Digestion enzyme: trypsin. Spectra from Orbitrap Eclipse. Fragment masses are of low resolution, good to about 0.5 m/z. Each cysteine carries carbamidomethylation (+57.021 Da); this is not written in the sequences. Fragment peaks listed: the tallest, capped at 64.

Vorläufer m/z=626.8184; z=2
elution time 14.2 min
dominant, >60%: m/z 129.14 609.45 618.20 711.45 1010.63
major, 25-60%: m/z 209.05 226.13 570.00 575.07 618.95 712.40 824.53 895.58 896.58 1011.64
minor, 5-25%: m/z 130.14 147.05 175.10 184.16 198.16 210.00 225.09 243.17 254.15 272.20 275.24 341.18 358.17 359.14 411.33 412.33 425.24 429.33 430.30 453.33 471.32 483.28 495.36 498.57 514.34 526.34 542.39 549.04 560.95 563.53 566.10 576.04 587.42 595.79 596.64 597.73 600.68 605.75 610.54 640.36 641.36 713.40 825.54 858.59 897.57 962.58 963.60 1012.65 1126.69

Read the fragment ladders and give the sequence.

Precursor (2+) at m/z 626.8184: neutral mass 1251.622 Da.

y series | from C-terminus | start H2O + H+ (19.018):
y1 175.10: +156.08 = R
y3 425.24: +250.14 = a gap that could be H + L/I, or S + Y
y4 526.34: +101.10 = T
y5 640.36: +114.02 = N
y6 711.45: +71.09 = A
y7 824.53: +113.08 = L/I
y8 895.58: +71.05 = A
y9 1010.63: +115.05 = D
From the final y ion to the whole peptide (MH+): 242.00 = a gap that could be E + L/I, or K/Q + N

b series read N-terminus first; origin at a proton (1.007):
b2 243.17: +242.16 = a gap that could be E + L/I, or K/Q + N
b3 358.17: +115.00 = D
b4 429.33: +71.16 = A
b5 542.39: +113.06 = L/I

Putting the steps together: [gap 242.16]DALANT[gap 250.14]R. This is not a full sequence. L = Leu or Ile.

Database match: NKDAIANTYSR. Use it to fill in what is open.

242.16 Da is NK, whose residues add up to 242.138.
250.14 Da is YS, whose residues add up to 250.095.
The whole peptide comes to 1251.621 Da, against 1251.622 measured.

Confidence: very high
Peaks accounted for:
m/z 175.10: y1
m/z 225.09: b2-H2O
m/z 226.13: b2-NH3
m/z 243.17: b2
m/z 341.18: b3-NH3
m/z 358.17: b3
m/z 359.14: b3 isotope
m/z 411.33: b4-H2O
m/z 412.33: b4-NH3
m/z 425.24: y3
m/z 429.33: b4
m/z 514.34: a5
m/z 526.34: y4
m/z 542.39: b5
m/z 560.95: y10-H2O 2+
m/z 570.00: y10 2+
m/z 618.20: precursor-H2O 2+
m/z 640.36: y5
m/z 641.36: y5 isotope
m/z 711.45: y6
m/z 712.40: y6 isotope
m/z 824.53: y7
m/z 825.54: y7 isotope
m/z 895.58: y8
m/z 896.58: y8 isotope
m/z 1010.63: y9
m/z 1011.64: y9 isotope